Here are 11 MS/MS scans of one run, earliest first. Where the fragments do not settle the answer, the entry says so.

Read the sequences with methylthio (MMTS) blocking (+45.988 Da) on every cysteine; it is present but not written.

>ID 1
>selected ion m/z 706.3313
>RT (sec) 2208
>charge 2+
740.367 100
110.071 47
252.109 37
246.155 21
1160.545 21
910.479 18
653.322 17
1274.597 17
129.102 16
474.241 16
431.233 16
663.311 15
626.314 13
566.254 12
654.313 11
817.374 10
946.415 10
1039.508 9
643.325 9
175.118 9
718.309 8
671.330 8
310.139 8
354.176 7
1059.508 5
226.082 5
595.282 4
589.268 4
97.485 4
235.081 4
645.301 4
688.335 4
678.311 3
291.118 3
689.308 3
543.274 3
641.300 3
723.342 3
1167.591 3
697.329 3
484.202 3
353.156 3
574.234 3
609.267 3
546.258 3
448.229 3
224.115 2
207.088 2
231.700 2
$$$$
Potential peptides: {"HNTLEVEN(+0.98)NNAR": 0.95}
Elemental formula: C56H90N20O23
Calculated mass: 1410.6488 Da
Intensity explained: 42%
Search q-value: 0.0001
Protein match: Alpha-factor-transporting ATPase (STE6, P12866)
Measured neutral mass: 1410.648 Da
Matched peaks: 110.071 (imm H) | 175.118 (y_1) | 224.115 (a_2) | 235.081 (b_2-NH3) | 246.155 (y_2) | 252.109 (b_2) | 353.156 (b_3) | 448.229 (b_4-H2O) | 474.241 (y_4) | 589.268 (y_5) | 595.282 (b_5) | 697.329 (precursor-H2O^2+) | 718.309 (y_6) | 817.374 (y_7) | 946.415 (y_8) | 1059.508 (y_9) | 1160.545 (y_10) | 1274.597 (y_11)

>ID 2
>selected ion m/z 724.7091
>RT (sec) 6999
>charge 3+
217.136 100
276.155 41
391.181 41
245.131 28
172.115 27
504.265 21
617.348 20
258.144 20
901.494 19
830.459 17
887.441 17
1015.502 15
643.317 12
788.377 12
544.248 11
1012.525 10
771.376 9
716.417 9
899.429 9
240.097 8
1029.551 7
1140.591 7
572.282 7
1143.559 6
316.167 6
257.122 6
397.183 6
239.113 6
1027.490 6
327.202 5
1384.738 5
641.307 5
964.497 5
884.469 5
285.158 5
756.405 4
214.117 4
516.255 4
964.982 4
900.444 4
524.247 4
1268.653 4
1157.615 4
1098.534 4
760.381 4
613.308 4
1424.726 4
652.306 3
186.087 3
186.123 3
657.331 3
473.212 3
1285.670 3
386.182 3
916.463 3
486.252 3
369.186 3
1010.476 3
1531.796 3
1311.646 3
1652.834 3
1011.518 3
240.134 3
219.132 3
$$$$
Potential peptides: {"KGGKM(+15.99)VYFGDIGPNSETLLK selected as M+2": 0.60}
Measured neutral mass: 2171.105 Da (M+2 peak)
Matched peaks: 186.123 (b_2) | 617.348 (b_6) | 884.469 (y_8-NH3) | 899.429 (b_17^2+) | 900.444 (y_16^2+) | 901.494 (y_8) | 964.497 (y_17^2+) | 1012.525 (b_19^2+) | 1652.834 (y_15)

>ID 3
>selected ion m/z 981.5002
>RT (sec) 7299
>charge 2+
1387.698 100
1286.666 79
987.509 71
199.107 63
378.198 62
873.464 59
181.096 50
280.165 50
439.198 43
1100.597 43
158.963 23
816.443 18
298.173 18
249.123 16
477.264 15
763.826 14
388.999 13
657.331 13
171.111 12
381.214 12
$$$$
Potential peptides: {"EFPTVTGEINGPELVGSSK selected as M+1": 0.90}
Elemental formula: C86H137N21O31
Calculated mass: 1959.9789 Da
Intensity explained: 86%
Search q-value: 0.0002
Protein match: Vitamin B6 transporter TPN1 (TPN1, P53099)
Measured neutral mass: 1960.986 Da (M+1 peak)
Matched peaks: 171.111 (int PT-CO) | 181.096 (int PT-H2O) | 199.107 (int PT) | 249.123 (a_2) | 280.165 (int PTV-H2O) | 298.173 (int PTV) | 378.198 (y_4) | 477.264 (y_5) | 657.331 (b_6-H2O) | 816.443 (y_8) | 873.464 (y_9) | 987.509 (y_10) | 1100.597 (y_11) | 1286.666 (y_13) | 1387.698 (y_14)

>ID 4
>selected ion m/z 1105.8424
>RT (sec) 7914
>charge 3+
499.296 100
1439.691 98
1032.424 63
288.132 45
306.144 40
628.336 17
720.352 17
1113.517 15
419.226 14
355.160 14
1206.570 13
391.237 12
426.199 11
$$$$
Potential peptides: {"ASFIPLDNFNSEDPQEAPTQQNNEEPNLR selected as M+1": 0.65, "ASFIPLDNFN(+0.98)SEDPQEAPTQQNNEEPNLR": 0.10, "ASFIPLDN(+0.98)FNSEDPQEAPTQQNNEEPNLR": 0.10, "ASFIPLDNFNSEDPQ(+0.98)EAPTQQNNEEPNLR": 0.05}
Protein match: Vacuolar amino acid transporter 5 (AVT5, P38176)
Measured neutral mass: 3314.505 Da (M+1 peak)
Matched peaks for the leading candidate: 288.132 (b_3-H2O) | 306.144 (b_3) | 355.160 (int PQE) | 419.226 (b_4) | 426.199 (int PQEA) | 499.296 (y_4) | 628.336 (y_5) | 720.352 (y_12^2+) | 1113.517 (y_9) | 1206.570 (b_11) | 1439.691 (y_12)

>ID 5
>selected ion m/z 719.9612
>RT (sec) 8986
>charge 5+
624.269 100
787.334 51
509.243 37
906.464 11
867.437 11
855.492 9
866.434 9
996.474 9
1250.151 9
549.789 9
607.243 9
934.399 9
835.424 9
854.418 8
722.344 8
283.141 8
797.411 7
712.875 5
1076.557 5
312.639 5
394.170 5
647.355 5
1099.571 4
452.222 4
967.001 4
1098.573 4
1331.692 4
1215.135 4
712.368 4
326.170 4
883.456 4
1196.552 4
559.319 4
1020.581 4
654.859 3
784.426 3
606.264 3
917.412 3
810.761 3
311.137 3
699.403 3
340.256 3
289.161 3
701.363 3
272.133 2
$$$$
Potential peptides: {"AKKEELGVENPLDGIATSPVHEIAYFYN(+0.98)GYNR": 0.90}
Elemental formula: C162H243N41O52
Calculated mass: 3594.7631 Da
Intensity explained: 72%
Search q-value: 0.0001
Protein match: IML2-like protein YKR018C (YKR018C, P36114)
Measured neutral mass: 3594.770 Da
Matched peaks: 272.133 (y_2-NH3) | 283.141 (int YF-CO) | 289.161 (y_2) | 311.137 (int YF) | 312.639 (y_5^2+) | 326.170 (int PLD) | 394.170 (y_6^2+) | 452.222 (y_3) | 509.243 (y_4) | 549.789 (b_10^2+) | 607.243 (y_5-NH3) | 624.269 (y_5) | 654.859 (b_12^2+) | 699.403 (b_6) | 712.368 (b_13^2+) | 712.875 (b_13^2+ M+1) | 787.334 (y_6) | 855.492 (b_8) | 883.456 (b_17^2+) | 934.399 (y_7) | 967.001 (b_19-NH3^2+) | 1098.573 (b_10) | 1099.571 (b_10 M+1) | 1250.151 (b_24^2+) | 1331.692 (b_25^2+)

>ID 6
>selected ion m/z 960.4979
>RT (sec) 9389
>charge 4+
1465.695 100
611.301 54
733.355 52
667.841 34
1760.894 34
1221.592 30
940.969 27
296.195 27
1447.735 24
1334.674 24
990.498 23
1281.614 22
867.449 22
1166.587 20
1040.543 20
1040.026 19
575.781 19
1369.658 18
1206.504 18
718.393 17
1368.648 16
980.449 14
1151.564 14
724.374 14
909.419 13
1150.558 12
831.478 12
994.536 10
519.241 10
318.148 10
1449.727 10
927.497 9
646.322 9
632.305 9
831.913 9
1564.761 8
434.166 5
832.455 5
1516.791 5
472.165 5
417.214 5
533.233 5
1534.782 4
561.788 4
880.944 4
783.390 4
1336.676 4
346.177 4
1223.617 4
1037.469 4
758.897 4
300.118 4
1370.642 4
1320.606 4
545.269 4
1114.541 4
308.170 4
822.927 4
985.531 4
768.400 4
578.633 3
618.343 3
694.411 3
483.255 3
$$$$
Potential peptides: {"AHVYTHEAAGLAILSQAM(+15.99)VVPVVPSN(+0.98)GDYLTLEDIK": 0.98}
Elemental formula: C172H272N42O55S
Calculated mass: 3837.9499 Da
Intensity explained: 83%
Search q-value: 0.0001
Protein match: Low specificity L-threonine aldolase (GLY1, P37303)
Measured neutral mass: 3837.962 Da
Matched peaks: 296.195 (int VVP) | 300.118 (int PSN(+0.98)) | 308.170 (b_3) | 318.148 (int AM(+15.99)V) | 346.177 (int M(+15.99)VV) | 417.214 (int AM(+15.99)VV) | 434.166 (int SQAM(+15.99)) | 472.165 (int PSN(+0.98)GD) | 483.255 (b_14^3+) | 519.241 (b_10^2+) | 575.781 (b_11^2+) | 578.633 (b_17^3+) | 611.301 (b_12^2+) | 632.305 (y_11-H2O^2+) | 667.841 (b_13^2+) | 718.393 (y_6) | 724.374 (b_14^2+) | 733.355 (y_13^2+) | 758.897 (b_15-H2O^2+) | 822.927 (b_16-H2O^2+) | 831.478 (y_7) | 867.449 (b_17^2+) | 880.944 (y_16^2+) | 909.419 (b_8) | 940.969 (b_18^2+) | 980.449 (b_9) | 990.498 (b_19^2+) | 994.536 (y_8) | 1037.469 (b_10) | 1040.026 (b_20^2+) | 1150.558 (b_11) | 1151.564 (b_11 M+1) | 1166.587 (y_10) | 1221.592 (b_12) | 1281.614 (y_11) | 1334.674 (b_13) | 1336.676 (y_25-NH3^2+) | 1368.648 (y_12) | 1369.658 (y_12 M+1) | 1465.695 (y_13) | 1516.791 (b_15-H2O) | 1534.782 (b_15) | 1564.761 (y_14) | 1760.894 (y_16)

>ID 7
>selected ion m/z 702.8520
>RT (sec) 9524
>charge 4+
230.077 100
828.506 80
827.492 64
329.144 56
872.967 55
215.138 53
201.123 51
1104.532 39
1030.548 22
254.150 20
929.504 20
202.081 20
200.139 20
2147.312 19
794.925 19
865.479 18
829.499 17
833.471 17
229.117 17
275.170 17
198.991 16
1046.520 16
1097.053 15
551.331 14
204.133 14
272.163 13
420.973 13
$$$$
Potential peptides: {"NDVSAICSNLGVDEKDFQTAILRPR selected as M+1": 0.90}
Elemental formula: C118H195N35O40S2
Calculated mass: 2806.3742 Da
Intensity explained: 39%
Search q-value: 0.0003
Protein match: Myosin-1 (MYO1, P08964)
Measured neutral mass: 2807.379 Da (M+1 peak)
Matched peaks: 202.081 (a_2) | 230.077 (b_2) | 329.144 (b_3) | 551.331 (y_9^2+) | 794.925 (y_13^2+) | 872.967 (y_15^2+) | 929.504 (y_16^2+) | 1104.532 (y_19^2+)

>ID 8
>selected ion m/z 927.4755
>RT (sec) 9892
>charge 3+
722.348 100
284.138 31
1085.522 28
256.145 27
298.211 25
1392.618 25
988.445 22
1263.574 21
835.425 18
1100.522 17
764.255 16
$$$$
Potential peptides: {"ALLIGN(+0.98)GWIDPNTQSLSYLPFAMEK selected as M+1": 0.40, "ALLIGNGWIDPNTQSLSYLPFAMEK selected as M+2": 0.10, "ALLIGNGWIDPN(+0.98)TQSLSYLPFAMEK selected as M+1": 0.05}
Measured neutral mass: 2779.405 Da (M+1 peak)
Matched peaks for the leading candidate: 298.211 (b_3) | 722.348 (y_6) | 835.425 (y_7) | 1085.522 (y_9)

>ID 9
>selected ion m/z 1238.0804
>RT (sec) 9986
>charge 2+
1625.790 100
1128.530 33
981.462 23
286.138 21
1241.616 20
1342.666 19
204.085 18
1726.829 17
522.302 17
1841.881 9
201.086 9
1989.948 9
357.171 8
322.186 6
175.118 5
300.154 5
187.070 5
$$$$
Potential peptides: {"GEVAEFDTPWTLFSQEDSIFR selected as M+1": 0.99}
Elemental formula: C113H160N26O37
Calculated mass: 2473.1438 Da
Intensity explained: 92%
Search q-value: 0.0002
Protein match: Oligomycin resistance ATP-dependent permease YOR1 (YOR1, P53049)
Measured neutral mass: 2474.146 Da (M+1 peak)
Matched peaks: 175.118 (y_1) | 187.070 (b_2) | 201.086 (int AE) | 286.138 (b_3) | 300.154 (int EVA) | 322.186 (y_2) | 357.171 (b_4) | 522.302 (y_4) | 981.462 (y_8) | 1128.530 (y_9) | 1241.616 (y_10) | 1342.666 (y_11) | 1625.790 (y_13) | 1726.829 (y_14) | 1841.881 (y_15)

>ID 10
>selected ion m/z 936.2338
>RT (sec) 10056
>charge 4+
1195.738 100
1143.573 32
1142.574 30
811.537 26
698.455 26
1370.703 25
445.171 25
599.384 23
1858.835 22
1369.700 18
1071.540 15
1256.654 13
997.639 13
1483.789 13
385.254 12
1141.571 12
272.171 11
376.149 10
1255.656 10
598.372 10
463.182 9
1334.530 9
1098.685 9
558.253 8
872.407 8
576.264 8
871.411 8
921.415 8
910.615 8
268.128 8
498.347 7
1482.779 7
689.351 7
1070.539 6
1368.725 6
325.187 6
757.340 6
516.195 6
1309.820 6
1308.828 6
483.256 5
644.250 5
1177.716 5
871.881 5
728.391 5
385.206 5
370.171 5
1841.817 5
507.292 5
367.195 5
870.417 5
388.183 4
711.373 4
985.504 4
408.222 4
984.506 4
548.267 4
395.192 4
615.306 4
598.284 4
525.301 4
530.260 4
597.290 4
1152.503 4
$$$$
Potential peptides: {"VDSNSDN(+0.98)NSSNKAPNITVPDYSIIPTSVLVTLLPR": 0.20, "VDSNSDNN(+0.98)SSNKAPNITVPDYSIIPTSVLVTLLPR": 0.20, "VDSN(+0.98)SDNNSSNKAPNITVPDYSIIPTSVLVTLLPR": 0.20, "VDSNSDNNSSN(+0.98)KAPNITVPDYSIIPTSVLVTLLPR": 0.20}
Measured neutral mass: 3740.906 Da
Matched peaks for the leading candidate: 272.171 (y_2) | 325.187 (int PNI) | 376.149 (int PDY) | 385.206 (int PTSV) | 385.254 (y_3) | 463.182 (int PDYS) | 525.301 (int PNITV) | 576.264 (int PDYSI) | 598.372 (y_11^2+) | 599.384 (y_5) | 689.351 (int PDYSII) | 698.455 (y_6) | 811.537 (y_7) | 871.881 (b_17-NH3^2+) | 910.615 (y_8) | 921.415 (b_18-NH3^2+) | 997.639 (y_9) | 1098.685 (y_10) | 1152.503 (b_22-NH3^2+) | 1195.738 (y_11) | 1308.828 (y_12) | 1334.530 (b_13) | 1841.817 (b_18-NH3) | 1858.835 (b_18)

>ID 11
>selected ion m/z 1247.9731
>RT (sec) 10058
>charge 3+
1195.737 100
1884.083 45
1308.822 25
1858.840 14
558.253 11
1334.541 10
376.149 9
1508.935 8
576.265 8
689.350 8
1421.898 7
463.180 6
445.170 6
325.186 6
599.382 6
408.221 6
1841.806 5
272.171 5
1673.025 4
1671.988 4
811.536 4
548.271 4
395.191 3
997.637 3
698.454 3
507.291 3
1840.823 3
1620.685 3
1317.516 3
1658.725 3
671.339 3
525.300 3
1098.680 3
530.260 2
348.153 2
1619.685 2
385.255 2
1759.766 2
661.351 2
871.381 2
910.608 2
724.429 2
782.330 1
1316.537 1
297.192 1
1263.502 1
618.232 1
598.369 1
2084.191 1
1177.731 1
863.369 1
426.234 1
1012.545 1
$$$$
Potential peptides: {"VDSNSDN(+0.98)NSSNKAPNITVPDYSIIPTSVLVTLLPR": 0.30, "VDSNSDNN(+0.98)SSNKAPNITVPDYSIIPTSVLVTLLPR": 0.30, "VDSNSDNNSSN(+0.98)KAPNITVPDYSIIPTSVLVTLLPR": 0.30}
Protein match: Transcriptional activator of sulfur metabolism MET4 (MET4, P32389)
Measured neutral mass: 3740.897 Da
Matched peaks for the leading candidate: 272.171 (y_2) | 297.192 (int KAP) | 325.186 (int PNI) | 376.149 (int PDY) | 385.255 (y_3) | 426.234 (int PNIT) | 463.180 (int PDYS) | 525.300 (int PNITV) | 576.265 (int PDYSI) | 598.369 (y_11^2+) | 599.382 (y_5) | 618.232 (b_6) | 689.350 (int PDYSII) | 698.454 (y_6) | 811.536 (y_7) | 871.381 (b_17-H2O^2+) | 910.608 (y_8) | 997.637 (y_9) | 1098.680 (y_10) | 1177.731 (y_11-H2O) | 1195.737 (y_11) | 1263.502 (b_12) | 1308.822 (y_12) | 1316.537 (b_13-H2O) | 1317.516 (b_13-NH3) | 1334.541 (b_13) | 1421.898 (y_13) | 1508.935 (y_14) | 1658.725 (b_16) | 1671.988 (y_15) | 1759.766 (b_17) | 1840.823 (b_18-H2O) | 1841.806 (b_18-NH3) | 1858.840 (b_18) | 1884.083 (y_17) | 2084.191 (y_19)

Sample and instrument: Species: Saccharomyces cerevisiae. Recorded for this sample: material: whole cell lysate, affinity pulldown eluate; medium: YPD; time: mid-exponential phase. Digestion protease: trypsin. The mass spectrometer used for acquisition was Q Exactive.